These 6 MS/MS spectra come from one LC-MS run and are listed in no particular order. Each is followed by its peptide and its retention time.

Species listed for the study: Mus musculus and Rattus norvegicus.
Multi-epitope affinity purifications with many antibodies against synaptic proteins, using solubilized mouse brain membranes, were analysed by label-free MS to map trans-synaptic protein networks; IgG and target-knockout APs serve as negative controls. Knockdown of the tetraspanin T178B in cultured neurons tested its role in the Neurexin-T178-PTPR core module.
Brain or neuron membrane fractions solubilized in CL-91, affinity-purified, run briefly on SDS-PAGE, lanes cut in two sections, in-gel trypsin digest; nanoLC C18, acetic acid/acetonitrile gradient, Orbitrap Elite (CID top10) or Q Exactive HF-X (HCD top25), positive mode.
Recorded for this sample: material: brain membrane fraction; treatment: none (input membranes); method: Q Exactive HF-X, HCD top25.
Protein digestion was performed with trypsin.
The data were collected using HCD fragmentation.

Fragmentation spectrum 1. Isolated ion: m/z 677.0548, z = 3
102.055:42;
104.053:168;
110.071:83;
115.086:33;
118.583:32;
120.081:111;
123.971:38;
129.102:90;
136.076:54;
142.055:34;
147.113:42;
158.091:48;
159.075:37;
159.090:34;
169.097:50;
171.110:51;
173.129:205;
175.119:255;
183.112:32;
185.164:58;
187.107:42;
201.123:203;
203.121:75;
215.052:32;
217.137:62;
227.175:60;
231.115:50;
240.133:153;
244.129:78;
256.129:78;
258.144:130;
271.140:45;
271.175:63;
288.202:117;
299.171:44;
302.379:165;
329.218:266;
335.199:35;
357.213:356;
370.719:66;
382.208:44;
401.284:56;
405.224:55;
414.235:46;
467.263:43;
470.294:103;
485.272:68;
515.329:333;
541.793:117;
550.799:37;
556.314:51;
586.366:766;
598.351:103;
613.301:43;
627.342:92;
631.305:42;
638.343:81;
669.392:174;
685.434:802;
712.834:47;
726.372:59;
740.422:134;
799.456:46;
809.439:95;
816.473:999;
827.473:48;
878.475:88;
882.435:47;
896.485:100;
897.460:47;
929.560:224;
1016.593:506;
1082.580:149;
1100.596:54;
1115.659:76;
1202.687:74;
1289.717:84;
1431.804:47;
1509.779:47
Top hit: ISGVIGAAASSVSIMVANILR (prob. 0.99)
What each peak is:
| m/z | ion |
|---|---|
| 175.119 | y1 |
| 288.202 | y2 |
| 401.284 | y3 |
| 515.329 | y4 |
| 586.366 | y5 |
| 685.434 | y6 |
| 816.473 | y7 |
| 929.560 | y8 |
| 1016.593 | y9 |
| 1115.659 | y10 |
| 1202.687 | y11 |
| 1289.717 | y12 |
| 1431.804 | y14 |
| 201.123 | b2 |
| 258.144 | b3 |
| 357.213 | b4 |
| 470.294 | b5 |
| 598.351 | b7 |
| 669.392 | b8 |
| 740.422 | b9 |
| 827.473 | b10 |
| 1100.596 | b13 |
| 158.091 | y1-NH3 |
| 271.175 | y2-NH3 |
| 799.456 | y7-NH3 |
| 183.112 | b2-H2O |
| 240.133 | b3-H2O |
| 809.439 | b10-H2O |
| 896.485 | b11-H2O |
| 1082.580 | b13-H2O |
| 173.129 | a2 |
| 329.218 | a4 |
| 159.075 | int AS |
| 169.097 | int SV-H2O |
| 171.110 | int IG |
| 187.107 | int SV |
| 203.121 | int MV-CO |
| 227.175 | int IL |
| 231.115 | int MV |
| 244.129 | int SGV |
| 271.140 | int GAAA |
| 299.171 | int ANI |
| 104.053 | immonium M |
RT (min): 152.0

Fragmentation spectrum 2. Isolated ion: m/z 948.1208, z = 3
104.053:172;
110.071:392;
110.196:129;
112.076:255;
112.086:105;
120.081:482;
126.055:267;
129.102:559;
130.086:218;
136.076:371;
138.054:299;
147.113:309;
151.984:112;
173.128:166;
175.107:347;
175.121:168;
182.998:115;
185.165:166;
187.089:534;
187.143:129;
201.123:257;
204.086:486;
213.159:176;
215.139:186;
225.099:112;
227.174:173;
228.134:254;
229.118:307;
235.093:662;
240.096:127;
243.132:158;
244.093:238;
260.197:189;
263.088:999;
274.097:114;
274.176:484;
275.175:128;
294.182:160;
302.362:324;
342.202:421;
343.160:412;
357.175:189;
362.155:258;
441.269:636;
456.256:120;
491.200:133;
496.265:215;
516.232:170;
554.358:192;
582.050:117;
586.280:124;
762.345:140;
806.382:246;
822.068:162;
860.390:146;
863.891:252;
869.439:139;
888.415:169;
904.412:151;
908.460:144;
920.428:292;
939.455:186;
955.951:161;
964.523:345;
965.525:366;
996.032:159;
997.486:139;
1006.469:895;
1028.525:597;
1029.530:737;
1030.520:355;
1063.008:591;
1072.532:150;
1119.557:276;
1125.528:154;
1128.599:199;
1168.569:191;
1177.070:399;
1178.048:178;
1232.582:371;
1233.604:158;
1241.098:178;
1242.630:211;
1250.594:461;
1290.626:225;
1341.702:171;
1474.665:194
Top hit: MMVQDLITALDHSHPQHYTQAMFK (prob. 0.99)
What each peak is:
| m/z | ion |
|---|---|
| 147.113 | y1 |
| 294.182 | y2 |
| 496.265 | y4 |
| 888.415 | y7 |
| 1250.594 | y10 |
| 1474.665 | y12 |
| 806.382 | y13 2+ |
| 863.891 | y14 2+ |
| 920.428 | y15 2+ |
| 955.951 | y16 2+ |
| 1006.469 | y17 2+ |
| 1063.008 | y18 2+ |
| 1119.557 | y19 2+ |
| 1177.070 | y20 2+ |
| 1241.098 | y21 2+ |
| 1290.626 | y22 2+ |
| 263.088 | b2 |
| 362.155 | b3 |
| 129.102 | y1-H2O |
| 130.086 | y1-NH3 |
| 1232.582 | y10-H2O |
| 997.486 | y17-H2O 2+ |
| 1168.569 | y20-NH3 2+ |
| 235.093 | a2 |
| 342.202 | int DLI |
| 343.160 | int VQD |
| 357.175 | int QDL |
| 104.053 | immonium M |
| 110.071 | immonium H |
| 120.081 | immonium F |
| 136.076 | immonium Y |
| 1233.604 | y10-H2O iso1 |
RT (min): 125.3

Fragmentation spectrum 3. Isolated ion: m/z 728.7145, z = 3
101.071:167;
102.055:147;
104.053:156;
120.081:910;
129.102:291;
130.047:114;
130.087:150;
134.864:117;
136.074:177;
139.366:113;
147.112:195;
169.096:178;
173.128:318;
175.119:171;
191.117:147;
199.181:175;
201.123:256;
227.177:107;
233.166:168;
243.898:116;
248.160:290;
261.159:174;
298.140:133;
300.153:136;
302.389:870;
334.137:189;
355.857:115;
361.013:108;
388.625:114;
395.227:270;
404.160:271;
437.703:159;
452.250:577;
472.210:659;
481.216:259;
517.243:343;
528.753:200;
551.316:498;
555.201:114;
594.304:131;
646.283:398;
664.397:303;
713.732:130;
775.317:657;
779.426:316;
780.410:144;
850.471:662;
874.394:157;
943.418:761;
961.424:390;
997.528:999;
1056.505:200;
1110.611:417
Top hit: M[Oxidation]QQIEEVSILFADIVGFTK (prob. 0.99)
What each peak is:
| m/z | ion |
|---|---|
| 147.112 | y1 |
| 248.160 | y2 |
| 395.227 | y3 |
| 452.250 | y4 |
| 551.316 | y5 |
| 664.397 | y6 |
| 779.426 | y7 |
| 850.471 | y8 |
| 997.528 | y9 |
| 1110.611 | y10 |
| 404.160 | b3 |
| 517.243 | b4 |
| 646.283 | b5 |
| 775.317 | b6 |
| 874.394 | b7 |
| 961.424 | b8 |
| 129.102 | y1-H2O |
| 130.087 | y1-NH3 |
| 943.418 | b8-H2O |
| 1056.505 | b9-H2O |
| 173.128 | int SI-CO |
| 199.181 | int IL-CO |
| 201.123 | int SI |
| 227.177 | int IL |
| 233.166 | int LF-CO |
| 261.159 | int LF |
| 300.153 | int ADI |
| 334.137 | int FAD |
| 101.071 | immonium Q |
| 102.055 | immonium E |
| 104.053 | immonium M |
| 120.081 | immonium F |
RT (min): 148.3

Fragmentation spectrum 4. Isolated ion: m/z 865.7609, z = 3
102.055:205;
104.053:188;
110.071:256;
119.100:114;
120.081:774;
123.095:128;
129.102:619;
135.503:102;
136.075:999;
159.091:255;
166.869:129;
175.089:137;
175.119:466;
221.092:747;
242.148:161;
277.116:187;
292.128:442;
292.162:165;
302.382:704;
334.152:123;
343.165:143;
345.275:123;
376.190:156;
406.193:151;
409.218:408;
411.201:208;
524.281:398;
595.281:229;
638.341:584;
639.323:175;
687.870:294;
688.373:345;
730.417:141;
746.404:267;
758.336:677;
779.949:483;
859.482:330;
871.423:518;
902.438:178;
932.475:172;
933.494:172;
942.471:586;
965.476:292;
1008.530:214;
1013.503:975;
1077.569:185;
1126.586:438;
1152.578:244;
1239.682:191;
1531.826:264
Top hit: YGAFEVSEDTEKLIAAIYADYAR (prob. 0.99)
What each peak is:
| m/z | ion |
|---|---|
| 175.119 | y1 |
| 409.218 | y3 |
| 595.281 | y5 |
| 758.336 | y6 |
| 871.423 | y7 |
| 942.471 | y8 |
| 1013.503 | y9 |
| 1126.586 | y10 |
| 1239.682 | y11 |
| 1152.578 | y20 2+ |
| 221.092 | b2 |
| 292.128 | b3 |
| 277.116 | int FE |
| 376.190 | int FEV |
| 102.055 | immonium E |
| 120.081 | immonium F |
| 136.075 | immonium Y |
RT (min): 145.2

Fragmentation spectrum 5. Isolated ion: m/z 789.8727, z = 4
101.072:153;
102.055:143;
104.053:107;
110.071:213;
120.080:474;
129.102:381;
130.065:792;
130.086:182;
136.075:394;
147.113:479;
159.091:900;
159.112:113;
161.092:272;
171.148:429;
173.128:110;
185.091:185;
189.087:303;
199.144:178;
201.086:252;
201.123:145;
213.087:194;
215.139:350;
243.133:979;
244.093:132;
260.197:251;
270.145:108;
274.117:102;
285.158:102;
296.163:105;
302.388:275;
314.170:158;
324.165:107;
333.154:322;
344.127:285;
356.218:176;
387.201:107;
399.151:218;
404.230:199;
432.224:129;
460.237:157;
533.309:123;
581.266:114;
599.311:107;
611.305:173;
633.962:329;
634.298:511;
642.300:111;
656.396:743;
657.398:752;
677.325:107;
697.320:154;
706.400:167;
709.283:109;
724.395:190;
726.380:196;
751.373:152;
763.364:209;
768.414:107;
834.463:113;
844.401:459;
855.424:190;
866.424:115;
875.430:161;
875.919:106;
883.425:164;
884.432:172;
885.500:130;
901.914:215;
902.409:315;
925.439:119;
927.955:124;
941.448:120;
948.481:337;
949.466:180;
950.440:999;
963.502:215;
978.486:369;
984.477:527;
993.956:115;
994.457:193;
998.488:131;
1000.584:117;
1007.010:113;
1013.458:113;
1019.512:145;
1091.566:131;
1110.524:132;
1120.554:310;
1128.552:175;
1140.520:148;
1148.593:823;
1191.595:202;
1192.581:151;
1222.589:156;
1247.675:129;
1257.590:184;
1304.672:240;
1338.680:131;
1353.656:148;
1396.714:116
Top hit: TSVSVHLMEWSPDGEYFATAGKDDC[Carbamidomethyl]LLK (prob. 0.99)
What each peak is:
| m/z | ion |
|---|---|
| 147.113 | y1 |
| 260.197 | y2 |
| 533.309 | y4 |
| 763.364 | y6 |
| 948.481 | y8 |
| 1019.512 | y9 |
| 1120.554 | y10 |
| 1191.595 | y11 |
| 1338.680 | y12 |
| 751.373 | y13 2+ |
| 844.401 | y15 2+ |
| 901.914 | y16 2+ |
| 950.440 | y17 2+ |
| 633.962 | y17 3+ |
| 993.956 | y18 2+ |
| 189.087 | b2 |
| 611.305 | b6 |
| 724.395 | b7 |
| 855.424 | b8 |
| 984.477 | b9 |
| 1257.590 | b11 |
| 129.102 | y1-H2O |
| 130.086 | y1-NH3 |
| 941.448 | y17-H2O 2+ |
| 270.145 | b3-H2O |
| 161.092 | a2 |
| 324.165 | int SVH |
| 387.201 | int C[Carbamidomethyl]LL |
| 399.151 | int PDGE |
| 709.283 | int PDGEYF |
| 102.055 | immonium E |
| 104.053 | immonium M |
| 110.071 | immonium H |
| 120.080 | immonium F |
| 136.075 | immonium Y |
| 159.091 | immonium W |
| 634.298 | y17 3+ iso1 |
| 902.409 | y16 2+ iso1 |
| 994.457 | y18 2+ iso1 |
| 1192.581 | y11 iso1 |
RT (min): 119.0

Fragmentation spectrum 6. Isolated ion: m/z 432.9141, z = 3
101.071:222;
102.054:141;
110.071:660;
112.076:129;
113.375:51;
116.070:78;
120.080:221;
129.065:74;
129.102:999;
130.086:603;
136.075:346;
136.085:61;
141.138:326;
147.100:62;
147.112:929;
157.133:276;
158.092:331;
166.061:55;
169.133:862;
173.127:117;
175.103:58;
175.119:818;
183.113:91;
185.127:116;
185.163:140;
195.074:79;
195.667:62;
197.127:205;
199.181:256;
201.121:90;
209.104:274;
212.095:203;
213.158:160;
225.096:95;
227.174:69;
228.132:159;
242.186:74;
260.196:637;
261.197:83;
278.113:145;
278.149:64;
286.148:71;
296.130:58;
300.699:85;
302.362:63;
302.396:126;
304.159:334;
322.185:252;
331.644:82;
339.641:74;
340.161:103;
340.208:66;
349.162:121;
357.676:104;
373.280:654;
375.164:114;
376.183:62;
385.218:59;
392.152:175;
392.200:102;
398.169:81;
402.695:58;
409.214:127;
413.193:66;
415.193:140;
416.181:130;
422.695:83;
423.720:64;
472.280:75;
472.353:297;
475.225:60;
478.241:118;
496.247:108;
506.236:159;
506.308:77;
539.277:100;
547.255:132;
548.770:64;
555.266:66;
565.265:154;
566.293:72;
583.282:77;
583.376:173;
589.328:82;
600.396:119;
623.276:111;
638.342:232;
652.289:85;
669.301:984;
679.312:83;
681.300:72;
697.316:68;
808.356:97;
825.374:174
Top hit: IAHSSSNQVLLK (prob. 0.99)
What each peak is:
| m/z | ion |
|---|---|
| 147.112 | y1 |
| 260.196 | y2 |
| 373.280 | y3 |
| 472.353 | y4 |
| 600.396 | y5 |
| 300.699 | y5 2+ |
| 185.127 | b2 |
| 322.185 | b3 |
| 409.214 | b4 |
| 496.247 | b5 |
| 583.282 | b6 |
| 697.316 | b7 |
| 349.162 | b7 2+ |
| 825.374 | b8 |
| 413.193 | b8 2+ |
| 129.102 | y1-H2O |
| 130.086 | y1-NH3 |
| 242.186 | y2-H2O |
| 583.376 | y5-NH3 |
| 478.241 | b5-H2O |
| 565.265 | b6-H2O |
| 679.312 | b7-H2O |
| 340.161 | b7-H2O 2+ |
| 808.356 | b8-NH3 |
| 157.133 | a2 |
| 296.130 | int AHS |
| 101.071 | immonium Q |
| 110.071 | immonium H |
| 261.197 | y2 iso1 |
RT (min): 36.2